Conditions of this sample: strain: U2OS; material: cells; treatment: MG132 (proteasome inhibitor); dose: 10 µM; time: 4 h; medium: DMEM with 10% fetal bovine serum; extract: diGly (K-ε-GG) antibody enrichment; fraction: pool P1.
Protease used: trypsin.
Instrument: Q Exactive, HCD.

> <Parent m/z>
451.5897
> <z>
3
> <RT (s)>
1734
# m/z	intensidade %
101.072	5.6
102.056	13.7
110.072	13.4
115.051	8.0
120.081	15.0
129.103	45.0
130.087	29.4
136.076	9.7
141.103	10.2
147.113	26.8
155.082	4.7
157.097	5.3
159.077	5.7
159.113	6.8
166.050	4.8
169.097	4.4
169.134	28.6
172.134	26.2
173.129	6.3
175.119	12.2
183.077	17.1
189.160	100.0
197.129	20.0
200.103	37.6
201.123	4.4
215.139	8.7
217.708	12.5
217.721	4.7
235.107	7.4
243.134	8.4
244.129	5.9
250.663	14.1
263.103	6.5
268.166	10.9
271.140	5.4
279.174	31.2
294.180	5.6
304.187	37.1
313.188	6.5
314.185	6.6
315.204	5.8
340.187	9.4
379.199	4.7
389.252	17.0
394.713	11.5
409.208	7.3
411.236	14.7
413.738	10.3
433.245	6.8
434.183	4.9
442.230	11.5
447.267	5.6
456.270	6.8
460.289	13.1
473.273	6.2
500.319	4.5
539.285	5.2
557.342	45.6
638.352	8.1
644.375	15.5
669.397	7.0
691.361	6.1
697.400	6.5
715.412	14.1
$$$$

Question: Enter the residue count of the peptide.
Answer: Residue count: 12.

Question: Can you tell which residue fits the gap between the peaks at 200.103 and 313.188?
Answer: The gap is 113.085, which matches leucine or isoleucine (L/I), residue mass 113.084.

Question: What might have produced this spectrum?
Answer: AQLEPVASPAK[+114.0429]K (prob. 99%)

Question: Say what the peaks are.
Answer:
y(1) 147.113
y(2) 389.252
y(3) 460.289
y(4) 557.342
y(4)²⁺ 279.174
y(5) 644.375
y(6) 715.412
y(8)²⁺ 456.270
b(2) 200.103
b(3) 313.188
b(4) 442.230
b(5) 539.285
b(6) 638.352
y(1)-H2O 129.103
y(1)-NH3 130.087
y(6)-H2O 697.400
y(8)-H2O²⁺ 447.267
b(2)-NH3 183.077
int. PVA 268.166
int. LEP 340.187
int. PAK[+114.0429] 411.236
imm(Q) 101.072
imm(E) 102.056

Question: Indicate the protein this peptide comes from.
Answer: Plectin (PLEC, Q15149), residues 1428 to 1439.